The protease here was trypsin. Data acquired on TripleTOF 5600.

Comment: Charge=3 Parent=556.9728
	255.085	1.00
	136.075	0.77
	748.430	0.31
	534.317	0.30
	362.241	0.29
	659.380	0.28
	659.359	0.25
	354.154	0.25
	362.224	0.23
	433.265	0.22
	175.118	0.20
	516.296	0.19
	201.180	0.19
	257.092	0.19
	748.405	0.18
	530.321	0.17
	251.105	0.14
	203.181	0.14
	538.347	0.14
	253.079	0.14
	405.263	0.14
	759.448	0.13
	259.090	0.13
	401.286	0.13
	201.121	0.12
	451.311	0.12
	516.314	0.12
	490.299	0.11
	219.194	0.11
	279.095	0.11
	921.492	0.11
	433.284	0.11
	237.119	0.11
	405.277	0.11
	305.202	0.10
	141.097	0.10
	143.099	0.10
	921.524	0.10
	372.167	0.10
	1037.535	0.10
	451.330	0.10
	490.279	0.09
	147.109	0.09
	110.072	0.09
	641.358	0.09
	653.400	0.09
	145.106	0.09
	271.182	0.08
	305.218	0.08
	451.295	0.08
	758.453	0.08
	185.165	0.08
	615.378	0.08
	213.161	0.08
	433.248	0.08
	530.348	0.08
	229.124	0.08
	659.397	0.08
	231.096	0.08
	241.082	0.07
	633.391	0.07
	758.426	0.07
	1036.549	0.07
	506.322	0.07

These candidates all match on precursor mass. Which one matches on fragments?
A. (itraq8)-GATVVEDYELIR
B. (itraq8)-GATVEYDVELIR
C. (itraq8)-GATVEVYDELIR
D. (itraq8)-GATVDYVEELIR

Candidate D, (itraq8)-GATVDYVEELIR. Counting the matched b and y ions gives 8 for A, 8 for B, 8 for C and 12 for D.

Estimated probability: 99%
Annotated peaks: 136.075 [imm. Y], 534.317 [b3], 362.241 [b1], 659.380 [y5], 433.265 [b2], 175.118 [y1], 748.405 [b5], 530.321 [y4], 401.286 [y3], 516.314 [b3-H2O], 921.492 [y7], 405.277 [a2], 641.358 [y5-H2O], 758.453 [y6], 615.378 [b4-H2O], 633.391 [b4], 1036.549 [y8], 506.322 [a3]